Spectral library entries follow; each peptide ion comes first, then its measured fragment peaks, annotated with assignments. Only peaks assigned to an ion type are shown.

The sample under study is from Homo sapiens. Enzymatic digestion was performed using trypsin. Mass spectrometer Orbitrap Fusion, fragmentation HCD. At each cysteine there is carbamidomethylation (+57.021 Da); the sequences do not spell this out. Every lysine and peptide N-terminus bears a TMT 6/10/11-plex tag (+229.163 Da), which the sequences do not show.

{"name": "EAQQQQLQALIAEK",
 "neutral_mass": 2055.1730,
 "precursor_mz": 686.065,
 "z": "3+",
 "x": [200.103, 230.170, 242.150, 257.124, 313.187, 376.276, 430.248, 505.318, 558.307, 576.356, 689.438, 802.524, 814.426, 873.562, 914.494, 942.484, 1001.618, 1055.570, 1183.625, 1254.663],
 "rel": [6, 24, 10, 14, 10, 34, 12, 50, 39, 100, 62, 35, 35, 26, 6, 46, 16, 23, 9, 7],
 "label": ["internal AQ", "intact tag", "internal QL", "internal QQ", "internal LQA", "y1", "b2", "y2", "b3", "y3", "y4", "y5", "b5", "y6", "a6", "b6", "y7", "b7", "b8", "b9"]}
Probability: 99%